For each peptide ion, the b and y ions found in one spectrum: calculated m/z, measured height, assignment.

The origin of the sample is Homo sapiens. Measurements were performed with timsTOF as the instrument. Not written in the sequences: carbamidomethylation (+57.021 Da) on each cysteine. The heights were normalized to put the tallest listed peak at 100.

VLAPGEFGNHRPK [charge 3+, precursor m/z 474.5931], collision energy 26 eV
[1138.575, 9] y10+
[1041.522, 15] y9+
[984.501, 19] y8+
[855.458, 11] y7+
[708.390, 28] y6+
[661.852, 46] y12++
[651.369, 33] y5+
[638.333, 16] b12++
[605.310, 66] y11++
[569.791, 100] y10++
[567.314, 9] b6+
[537.326, 13] y4+
[521.265, 18] y9++
[492.754, 22] y8++
[400.267, 10] y3+
[326.188, 22] y5++
[244.166, 19] y2+
[213.160, 25] b2+

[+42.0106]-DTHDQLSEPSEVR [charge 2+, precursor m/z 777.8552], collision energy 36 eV
[1159.559, 54] y10+
[1044.532, 28] y9+
[968.396, 80] b8+
[916.473, 57] y8+
[839.353, 63] b7+
[803.389, 89] y7+
[752.321, 56] b6+
[639.237, 100] b5+
[587.315, 95] y5+
[511.178, 81] b4+
[403.230, 65] y3+
[396.151, 77] b3+
[274.187, 82] y2+

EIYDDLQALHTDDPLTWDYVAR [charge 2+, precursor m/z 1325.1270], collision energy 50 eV
[1588.739, 53] y13+
[1529.675, 54] b13+
[1120.579, 81] y9+
[1061.515, 49] b9+
[809.394, 100] y6+
[508.288, 62] y4+

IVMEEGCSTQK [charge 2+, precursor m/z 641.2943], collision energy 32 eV
[1168.497, 61] y10+
[1069.429, 70] y9+
[938.388, 76] y8+
[809.346, 51] y7+
[680.303, 80] y6+
[473.243, 100] b4+

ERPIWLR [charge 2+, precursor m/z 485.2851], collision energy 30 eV
[795.451, 40] b6+
[684.419, 100] y5+
[682.367, 36] b5+
[587.366, 94] y4+
[496.288, 27] b4+
[474.282, 66] y3+
[288.203, 49] y2+
[286.151, 52] b2+

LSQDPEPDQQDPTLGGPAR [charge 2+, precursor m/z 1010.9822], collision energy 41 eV
[1692.782, 38] y16+
[1451.629, 28] b13+
[1253.528, 71] b11+
[1011.522, 27] y10+
[1010.443, 94] b9+
[883.463, 19] y9+
[768.436, 100] y8+
[670.304, 78] b6+
[570.336, 32] y6+
[457.252, 46] y5+
[444.209, 58] b4+
[400.230, 62] y4+
[343.209, 69] y3+

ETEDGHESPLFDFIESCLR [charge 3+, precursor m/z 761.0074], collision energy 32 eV
[1357.554, 20] b12+
[1242.527, 38] b11+
[1186.556, 21] y9+
[1095.459, 15] b10+
[1039.488, 44] y8+
[1025.962, 37] y17++
[961.441, 31] y16++
[924.461, 34] y7+
[917.394, 41] b16++
[903.928, 35] y15++
[885.322, 43] b8+
[873.878, 40] b15++
[809.357, 32] b14++
[798.290, 48] b7+
[777.392, 73] y6+
[752.815, 48] b13++
[698.850, 63] y11++
[679.281, 99] b12++
[669.247, 35] b6+
[664.308, 100] y5+
[621.767, 84] b11++
[593.782, 74] y9++
[548.233, 83] b10++
[535.266, 92] y4+
[520.247, 47] y8++
[491.691, 31] b9++
[475.167, 36] b4+
[448.234, 33] y3+
[443.165, 47] b8++
[231.098, 75] b2+

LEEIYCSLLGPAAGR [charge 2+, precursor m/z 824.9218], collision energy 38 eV
[1406.710, 4] y13+
[1346.666, 4] b12+
[1277.667, 4] y12+
[1275.629, 10] b11+
[1178.576, 8] b10+
[1164.583, 26] y11+
[1121.555, 12] b9+
[1008.471, 8] b8+
[1001.520, 23] y10+
[895.387, 6] b7+
[841.489, 7] y9+
[808.355, 11] b6+
[754.457, 15] y8+
[648.324, 21] b5+
[641.373, 27] y7+
[528.289, 100] y6+
[485.261, 17] b4+
[471.267, 36] y5+
[374.215, 8] y4+
[372.177, 79] b3+
[303.178, 10] y3+
[243.134, 18] b2+
[232.140, 13] y2+